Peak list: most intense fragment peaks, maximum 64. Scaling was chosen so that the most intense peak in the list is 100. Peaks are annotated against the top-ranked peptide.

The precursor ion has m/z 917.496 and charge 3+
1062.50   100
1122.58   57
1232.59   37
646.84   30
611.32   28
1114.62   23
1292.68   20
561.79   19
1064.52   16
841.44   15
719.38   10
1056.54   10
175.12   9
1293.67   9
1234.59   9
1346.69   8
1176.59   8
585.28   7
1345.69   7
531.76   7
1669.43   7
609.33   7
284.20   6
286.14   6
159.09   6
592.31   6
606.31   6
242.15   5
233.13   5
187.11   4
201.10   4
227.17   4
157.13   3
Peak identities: y_1 +R (175.12) | y_5 (606.31) | y_6 +I (719.38) | y_9 +PMD (1062.50) | y_9++ (531.76) | y_12 +LGI (1345.69) | b_6 (609.33) | b_11 (1122.58) | b_13 +VA (1292.68) | b_6-NH3 (592.31) | int IL (227.17) | int VAI (284.20) | int LDG (286.14) | immonium W (159.09) | y_12 isotope (1346.69)
Sequence: LPQAQALDGLDVAILGIPMDIGTSWR, very likely, 90%
Chemical formula: C123H200N32O37S
Monoisotopic mass: 2749.4473 Da
Matched intensity: 52%
Bond coverage: 8 of 25
Stretches of unproven order: L1-A6, L7-D11, V12-A13, L15-I17, P18-D20, G22-W25

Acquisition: Organisms in this study: Alteromonas macleodii and Ruegeria pomeroyi DSS-3. Sample conditions: strain: DSS-3; material: cells; medium: acetate. The peptides result from digestion with trypsin. Data acquired on Orbitrap Fusion.